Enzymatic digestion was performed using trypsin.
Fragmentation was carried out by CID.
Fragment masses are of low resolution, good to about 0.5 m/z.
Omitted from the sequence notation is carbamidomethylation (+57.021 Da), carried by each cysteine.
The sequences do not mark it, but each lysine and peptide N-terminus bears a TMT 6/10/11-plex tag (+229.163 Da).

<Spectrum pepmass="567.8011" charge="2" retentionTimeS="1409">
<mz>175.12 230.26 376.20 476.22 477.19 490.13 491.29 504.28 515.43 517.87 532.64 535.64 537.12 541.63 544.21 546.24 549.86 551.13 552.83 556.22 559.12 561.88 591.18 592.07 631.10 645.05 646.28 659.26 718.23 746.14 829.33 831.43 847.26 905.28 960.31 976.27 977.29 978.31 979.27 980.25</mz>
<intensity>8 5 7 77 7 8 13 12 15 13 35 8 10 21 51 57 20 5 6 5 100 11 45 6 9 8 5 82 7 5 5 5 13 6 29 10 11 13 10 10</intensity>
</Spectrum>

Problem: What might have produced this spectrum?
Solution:
* AQDDSTLR [99%]

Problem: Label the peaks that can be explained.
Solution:
- y1, 175.12
- y4, 476.22
- y5, 591.18
- b3, 544.21
- b4, 659.26
- b5, 746.14
- b6, 847.26
- b7, 960.31
- b6-H2O, 829.33
- a5, 718.23
- parent-H2O++, 559.12
- y4 isotope, 477.19
- y5 isotope, 592.07

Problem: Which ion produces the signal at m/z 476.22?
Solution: The ion y4 gives the peak at m/z 476.22; it corresponds to the last 4 residues (STLR), charge 1+.

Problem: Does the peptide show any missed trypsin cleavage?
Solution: No missed sites.

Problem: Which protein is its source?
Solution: RelA-associated inhibitor (Ppp1r13l, Q5I1X5), residues 235 to 242.